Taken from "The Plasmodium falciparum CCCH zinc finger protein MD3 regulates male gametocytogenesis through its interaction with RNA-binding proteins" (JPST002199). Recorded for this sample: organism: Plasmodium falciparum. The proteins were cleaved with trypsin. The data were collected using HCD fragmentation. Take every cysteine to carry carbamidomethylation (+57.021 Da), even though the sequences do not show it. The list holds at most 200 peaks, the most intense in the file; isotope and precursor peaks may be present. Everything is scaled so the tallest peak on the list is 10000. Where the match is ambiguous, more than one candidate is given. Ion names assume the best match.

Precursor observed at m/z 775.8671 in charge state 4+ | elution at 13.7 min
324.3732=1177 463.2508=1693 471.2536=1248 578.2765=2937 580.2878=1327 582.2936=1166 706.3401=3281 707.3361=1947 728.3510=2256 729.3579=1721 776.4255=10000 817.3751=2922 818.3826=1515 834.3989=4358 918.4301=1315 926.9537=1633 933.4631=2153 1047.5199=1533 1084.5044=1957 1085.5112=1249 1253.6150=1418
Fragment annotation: 463.2508 is y4, 578.2765 is y5, 706.3401 is y6, 834.3989 is y7, 933.4631 is y8, 1047.5199 is y9, 471.2536 is b5, 728.3510 is b7, 580.2878 is b16³⁺, 926.9537 is b17²⁺, 1084.5044 is b20²⁺, 817.3751 is y7-NH3, 582.2936 is b6-NH3, 918.4301 is b17-NH3²⁺, 729.3579 is b7 iso1, 818.3826 is y7-NH3 iso1
First choice: GKGEVQEPNQANKETQNNSNVQQDSQTK (highly likely, 90%)
Modified residues: none
Molecular formula: C123H202N42O52
Precursor mass error: -1.9 ppm
Share of listed intensity explained: 68%
Backbone bonds with an ion: 10 of 27
Order not shown by the fragments: G1-V5, Q6-E7, P8-Q16, N18-S19, S25-K28